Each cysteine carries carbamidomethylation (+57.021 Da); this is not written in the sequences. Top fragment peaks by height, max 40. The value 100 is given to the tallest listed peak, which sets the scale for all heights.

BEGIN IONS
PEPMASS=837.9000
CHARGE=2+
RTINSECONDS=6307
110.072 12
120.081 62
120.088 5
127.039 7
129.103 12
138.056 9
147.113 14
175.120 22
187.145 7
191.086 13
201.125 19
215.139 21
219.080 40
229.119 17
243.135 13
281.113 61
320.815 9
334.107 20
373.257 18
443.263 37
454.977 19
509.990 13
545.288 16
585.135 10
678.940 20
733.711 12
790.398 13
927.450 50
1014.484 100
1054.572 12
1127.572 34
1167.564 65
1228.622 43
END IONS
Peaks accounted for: {"y_1": 175.120, "y_3": 373.257, "y_7": 790.398, "y_8": 927.450, "y_9": 1014.484, "y_10": 1127.572, "y_11": 1228.622, "b_2": 219.080, "b_3": 334.107, "a_2": 191.086, "internal-LT-CO": 187.145, "internal-IS": 201.125, "internal-LT": 215.139, "internal-DL": 229.119, "imm(H)": 110.072}
Top hit: M[Oxidation]ADLTISHCAADVVR (99%)
Modified residues: oxidation on M1 | Formula: C68H115N21O24S2 | Calculated mass: 1673.7865 Da | Error: -0.6 ppm | Cleavages seen: 9 of 14 | Protein match: Lysine-specific demethylase 6B (KDM6B, O15054) | Location: 1130-1144 | Stretches of unproven order: M1-A2, C9-D12

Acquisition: The sample derives from Homo sapiens. Protein cleavage by trypsin. The experiment used HCD for fragmentation.